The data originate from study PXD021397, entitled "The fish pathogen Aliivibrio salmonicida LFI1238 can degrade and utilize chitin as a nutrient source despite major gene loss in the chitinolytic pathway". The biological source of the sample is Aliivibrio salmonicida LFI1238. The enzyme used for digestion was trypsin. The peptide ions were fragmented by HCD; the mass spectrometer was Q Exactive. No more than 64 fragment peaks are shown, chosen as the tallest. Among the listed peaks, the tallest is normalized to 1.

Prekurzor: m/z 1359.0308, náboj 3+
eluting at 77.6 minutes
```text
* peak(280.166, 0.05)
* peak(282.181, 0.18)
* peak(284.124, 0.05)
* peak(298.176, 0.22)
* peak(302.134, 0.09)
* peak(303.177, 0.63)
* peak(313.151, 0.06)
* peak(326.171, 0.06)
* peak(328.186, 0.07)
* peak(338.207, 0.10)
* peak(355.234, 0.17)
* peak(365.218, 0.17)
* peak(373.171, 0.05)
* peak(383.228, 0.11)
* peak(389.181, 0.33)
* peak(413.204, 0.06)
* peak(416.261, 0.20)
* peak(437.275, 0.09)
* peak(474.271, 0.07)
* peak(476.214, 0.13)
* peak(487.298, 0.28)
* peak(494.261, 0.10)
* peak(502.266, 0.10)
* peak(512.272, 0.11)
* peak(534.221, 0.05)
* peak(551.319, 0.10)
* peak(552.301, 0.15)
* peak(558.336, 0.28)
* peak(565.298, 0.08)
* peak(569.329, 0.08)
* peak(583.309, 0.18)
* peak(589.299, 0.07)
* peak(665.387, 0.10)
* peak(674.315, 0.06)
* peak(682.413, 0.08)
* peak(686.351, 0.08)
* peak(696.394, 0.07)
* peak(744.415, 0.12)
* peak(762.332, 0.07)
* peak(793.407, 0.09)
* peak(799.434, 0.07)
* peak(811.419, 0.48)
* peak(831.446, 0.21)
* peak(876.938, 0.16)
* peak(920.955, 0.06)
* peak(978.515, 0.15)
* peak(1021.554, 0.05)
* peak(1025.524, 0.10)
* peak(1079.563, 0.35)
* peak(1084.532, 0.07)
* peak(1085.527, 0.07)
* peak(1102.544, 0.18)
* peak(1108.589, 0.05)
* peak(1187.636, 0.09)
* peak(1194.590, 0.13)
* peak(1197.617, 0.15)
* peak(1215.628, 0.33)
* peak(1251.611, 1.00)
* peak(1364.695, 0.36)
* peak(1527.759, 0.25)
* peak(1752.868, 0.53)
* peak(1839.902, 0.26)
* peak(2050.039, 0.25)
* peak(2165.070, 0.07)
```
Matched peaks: int PIS-18 (280.166) | int PLA (282.181) | int ATE-18 (284.124) | int PIS (298.176) | int ATE (302.134) | y3 (303.177) | int SPQ (313.151) | int LDP (326.171) | int LVD (328.186) | b3-17 (338.207) | b3 (355.234) | int ATEA (373.171) | int PLAT (383.228) | int PQY (389.181) | int DPIS (413.204) | y4 (416.261) | b4-17 (437.275) | int SPQY (476.214) | y5 (487.298) | int PQYI (502.266) | int PLATE (512.272) | b5-18 (551.319) | b5-17 (552.301) | y6 (558.336) | b5 (569.329) | int PLATEA (583.309) | b6-17 (665.387) | int PQYIGD (674.315) | b6 (682.413) | int PISPQY (686.351) | y7 (744.415) | y8 (831.446) | y16^2 (876.938) | y9 (978.515) | y19^2 (1025.524) | y10 (1079.563) | b10-18 (1084.532) | b10-17 (1085.527) | b10 (1102.544) | a11 (1187.636) | y11 (1194.590) | b11-18 (1197.617) | b11 (1215.628) | y12 (1251.611) | y13 (1364.695) | y14 (1527.759) | y16 (1752.868) | y17 (1839.902) | y19 (2050.039) | y20 (2165.070)
Possible sequences:
#1 QLLVDLSEM[Oxidation]GIPLATEALDPISPQYIGDTFSWAAIGAR, probability 99%
Modifications: oxidation on M9
Molecular formula: C184H288N44O58S
Monoisotopic mass: 4074.0660 Da
Cleavages seen: 21 of 37
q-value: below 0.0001
Protein: Phospho-2-dehydro-3-deoxyheptonate aldolase (aroF, B6EGC3)
Taxon: Aliivibrio salmonicida
Precursor neutral mass: 4074.071 Da
Residues the ladder does not order: Q1-L3, V4-D5, S7-G10, P12-L18, P20-I21, P23-Q24, G36-R38